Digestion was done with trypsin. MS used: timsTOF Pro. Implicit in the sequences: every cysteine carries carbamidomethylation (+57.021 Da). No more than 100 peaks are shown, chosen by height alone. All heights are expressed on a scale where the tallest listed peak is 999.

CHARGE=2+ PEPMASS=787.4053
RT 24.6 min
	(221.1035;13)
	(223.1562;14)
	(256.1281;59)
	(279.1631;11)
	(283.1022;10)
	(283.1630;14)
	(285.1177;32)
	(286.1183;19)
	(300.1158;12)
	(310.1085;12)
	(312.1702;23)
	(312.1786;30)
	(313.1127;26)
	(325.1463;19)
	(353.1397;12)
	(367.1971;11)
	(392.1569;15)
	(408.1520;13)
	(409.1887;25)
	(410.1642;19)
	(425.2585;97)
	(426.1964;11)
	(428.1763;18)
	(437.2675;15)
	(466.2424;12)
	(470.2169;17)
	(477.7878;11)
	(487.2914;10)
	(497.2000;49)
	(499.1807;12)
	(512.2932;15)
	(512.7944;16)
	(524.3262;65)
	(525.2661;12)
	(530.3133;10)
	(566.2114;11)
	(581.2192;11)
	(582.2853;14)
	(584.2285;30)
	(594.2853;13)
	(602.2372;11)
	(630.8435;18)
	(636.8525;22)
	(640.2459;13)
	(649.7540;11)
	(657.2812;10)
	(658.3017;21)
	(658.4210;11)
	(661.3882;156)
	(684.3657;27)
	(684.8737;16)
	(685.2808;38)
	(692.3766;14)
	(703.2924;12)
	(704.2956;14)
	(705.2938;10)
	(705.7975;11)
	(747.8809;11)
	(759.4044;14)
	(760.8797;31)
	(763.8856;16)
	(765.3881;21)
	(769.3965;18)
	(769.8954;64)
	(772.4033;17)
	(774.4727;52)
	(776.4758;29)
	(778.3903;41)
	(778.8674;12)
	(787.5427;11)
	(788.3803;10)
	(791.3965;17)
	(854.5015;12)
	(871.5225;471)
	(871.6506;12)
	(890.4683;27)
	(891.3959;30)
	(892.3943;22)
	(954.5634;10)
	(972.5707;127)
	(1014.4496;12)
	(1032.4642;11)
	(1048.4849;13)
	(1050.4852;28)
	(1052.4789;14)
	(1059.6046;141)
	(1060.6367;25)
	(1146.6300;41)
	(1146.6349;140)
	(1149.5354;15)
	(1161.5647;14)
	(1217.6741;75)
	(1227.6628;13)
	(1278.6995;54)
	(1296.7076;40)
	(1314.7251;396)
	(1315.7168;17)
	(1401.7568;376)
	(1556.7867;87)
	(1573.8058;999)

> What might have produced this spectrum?
GDSPASSTPIHVIHR
Confidence in the match: 99%

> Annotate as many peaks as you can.
| m/z | ion |
|---|---|
| 1573.81 | parent |
| 871.52 | y7 |
| 1314.73 | y12 |
| 1401.76 | y13 |
| 661.39 | y5 |
| 1059.60 | y9 |
| 1146.63 | y10 |
| 972.57 | y8 |
| 425.26 | y3 |
| 1217.67 | y11 |
| 524.33 | y4 |
| 256.13 | internal-SPA |
| 774.47 | y6 |
| 497.20 | b6-H2O |
| 778.39 | parent-H2O(2+) |
| 1296.71 | y12-H2O |
| 685.28 | b8-H2O |
| 312.18 | y2 |
| 584.23 | b7-H2O |
| 1050.49 | b11 |
| 410.16 | b5-H2O |
| 428.18 | b5 |
| 692.38 | y13-H2O(2+) |
| 703.29 | b8 |
| 300.12 | internal-DSP |
| 854.50 | y7-NH3 |
| 477.79 | y8-H2O(2+) |
| 602.24 | b7 |
| 1032.46 | b11-H2O |
| 954.56 | y8-H2O |
| 530.31 | y9(2+) |

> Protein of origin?
Fibronectin (LOC113108876, A0A6P6Q4M1, Carassius auratus), residues 3382 to 3396 (other genes whose proteins hold it: 41).